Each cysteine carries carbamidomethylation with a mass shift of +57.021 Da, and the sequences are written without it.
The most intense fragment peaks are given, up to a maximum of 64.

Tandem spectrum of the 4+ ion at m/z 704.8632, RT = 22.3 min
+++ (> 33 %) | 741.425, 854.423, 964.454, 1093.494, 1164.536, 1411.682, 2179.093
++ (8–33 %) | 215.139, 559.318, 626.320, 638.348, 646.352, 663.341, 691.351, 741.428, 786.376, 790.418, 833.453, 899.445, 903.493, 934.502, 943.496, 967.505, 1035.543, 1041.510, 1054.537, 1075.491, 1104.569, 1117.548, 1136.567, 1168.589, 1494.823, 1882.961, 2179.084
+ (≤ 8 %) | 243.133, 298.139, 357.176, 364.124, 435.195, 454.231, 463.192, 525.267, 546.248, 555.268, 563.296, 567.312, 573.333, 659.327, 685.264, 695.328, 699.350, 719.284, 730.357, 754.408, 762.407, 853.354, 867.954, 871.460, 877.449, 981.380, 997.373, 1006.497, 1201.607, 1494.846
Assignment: APELNIPAEEEEPAKEEAKPAAAAAAAK
Conf.: 0.90
Not ruled out: nothing close
PTMs: none
Formula: C122H198N32O44
Monoisotopic mass: 2815.4240 Da
Mass error: -0.1 ppm
Explained intensity: 15%
Bonds covered: 7 of 27
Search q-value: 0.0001
Protein's organism: Chlamydomonas reinhardtii
Stretches of unproven order: A1-E3, L4-N5, A8-E12, P13-K19, P20-A21, A22-K28
Fragment matches: 573.333: y7 | 741.425: y9 +PA | 1494.823: y16 | 1041.510: y21 2+ | 2179.084: y22 +P | 298.139: b3 +APE | 525.267: b5 +LN | 638.348: b6 +I | 867.954: y18-H2O 2+
Likely also present: TATTTTAVSGVWSK, charge 2, m/z 705.37; its peaks: 663.341: y6 | 762.407: y7 | 833.453: y8 | 934.502: y9 | 1035.543: y10

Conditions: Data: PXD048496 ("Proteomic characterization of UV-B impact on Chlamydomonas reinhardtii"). Biological source: Chlamydomonas reinhardtii. The sample: material: cells, membrane-enriched pellet; treatment: control (UV-B blocked); time: 16 h; medium: High Salt Medium. Protease: trypsin. The spectra were recorded on Q Exactive HF.